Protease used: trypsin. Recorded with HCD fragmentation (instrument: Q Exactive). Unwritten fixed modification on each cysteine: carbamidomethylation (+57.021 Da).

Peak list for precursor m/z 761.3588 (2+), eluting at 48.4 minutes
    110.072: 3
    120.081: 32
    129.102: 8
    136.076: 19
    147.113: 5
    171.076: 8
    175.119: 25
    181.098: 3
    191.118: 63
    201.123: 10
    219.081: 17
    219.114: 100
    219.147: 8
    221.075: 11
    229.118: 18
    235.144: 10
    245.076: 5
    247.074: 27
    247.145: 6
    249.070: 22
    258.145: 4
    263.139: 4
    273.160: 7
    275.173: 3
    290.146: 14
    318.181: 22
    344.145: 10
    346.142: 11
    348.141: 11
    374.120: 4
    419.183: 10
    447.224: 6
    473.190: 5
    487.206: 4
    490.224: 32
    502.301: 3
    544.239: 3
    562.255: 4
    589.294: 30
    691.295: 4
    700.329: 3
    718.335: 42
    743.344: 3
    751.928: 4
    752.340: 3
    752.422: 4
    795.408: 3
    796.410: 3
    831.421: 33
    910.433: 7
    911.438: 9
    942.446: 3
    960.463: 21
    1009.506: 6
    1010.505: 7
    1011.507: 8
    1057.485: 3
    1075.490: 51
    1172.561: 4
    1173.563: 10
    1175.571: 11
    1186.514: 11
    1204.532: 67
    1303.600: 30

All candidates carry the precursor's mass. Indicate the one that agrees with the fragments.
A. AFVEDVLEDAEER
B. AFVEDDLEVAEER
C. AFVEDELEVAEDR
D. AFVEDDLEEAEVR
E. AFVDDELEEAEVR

AFVEDELEVAEDR, labeled C.

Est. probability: 99%
Fragment annotation:
ion	m/z
immonium F	120.081
y1	175.119
a2	191.118
int VE-CO	201.123
b2	219.114
int FV-CO	219.147
int VE	229.118
int ED	245.076
int FV	247.145
y2	290.146
b3	318.181
int VED	344.145
int EDE	374.120
b4	447.224
int VEDE	473.190
int EDEL	487.206
y4	490.224
b5-H2O	544.239
b5	562.255
y5	589.294
b6	691.295
y6-H2O	700.329
y6	718.335
y7	831.421
y8-H2O	942.446
y8	960.463
y9-H2O	1057.485
y9	1075.490
y10-H2O	1186.514
y10	1204.532
y11	1303.600